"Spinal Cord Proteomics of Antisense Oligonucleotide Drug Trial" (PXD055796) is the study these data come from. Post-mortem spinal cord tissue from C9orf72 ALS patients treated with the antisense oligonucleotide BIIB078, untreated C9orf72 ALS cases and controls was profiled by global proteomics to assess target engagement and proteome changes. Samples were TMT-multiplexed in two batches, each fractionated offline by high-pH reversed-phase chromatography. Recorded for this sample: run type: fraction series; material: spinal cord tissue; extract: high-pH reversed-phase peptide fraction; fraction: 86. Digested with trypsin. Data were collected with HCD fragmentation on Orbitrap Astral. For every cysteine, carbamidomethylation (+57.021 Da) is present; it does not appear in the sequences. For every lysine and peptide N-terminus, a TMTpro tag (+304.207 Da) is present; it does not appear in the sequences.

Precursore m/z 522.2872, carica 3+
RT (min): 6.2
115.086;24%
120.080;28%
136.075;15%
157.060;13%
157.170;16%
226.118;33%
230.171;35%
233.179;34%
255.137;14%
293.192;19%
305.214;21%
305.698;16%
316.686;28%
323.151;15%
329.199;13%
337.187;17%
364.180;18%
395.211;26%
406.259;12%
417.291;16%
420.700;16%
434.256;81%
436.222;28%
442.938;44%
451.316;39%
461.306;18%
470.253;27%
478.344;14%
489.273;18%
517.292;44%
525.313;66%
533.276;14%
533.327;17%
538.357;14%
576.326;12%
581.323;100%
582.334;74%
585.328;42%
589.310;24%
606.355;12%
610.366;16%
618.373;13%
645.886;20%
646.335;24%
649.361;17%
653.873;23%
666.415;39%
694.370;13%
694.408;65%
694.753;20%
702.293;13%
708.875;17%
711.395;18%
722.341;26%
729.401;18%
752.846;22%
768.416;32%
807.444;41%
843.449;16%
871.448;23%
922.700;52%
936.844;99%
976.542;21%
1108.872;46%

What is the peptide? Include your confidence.
- EFLPQGPVAM[+15.9949]R: near certain

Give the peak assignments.
b2 (581.323), b1 (434.256), y6-CH4SO (582.334), y5-CH4SO (525.313), b3 (694.408), y8-CH4SO (807.444), a3 (666.415), y8++ (436.222), imm(F) (120.080), y5 (589.310), y6 (646.335), y8 (871.448), intact tag (305.214), b6 (976.542), a1 (406.259)

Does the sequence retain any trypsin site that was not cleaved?
None.

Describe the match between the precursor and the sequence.
The error is -0.4 ppm, given a calculated m/z of 522.2874.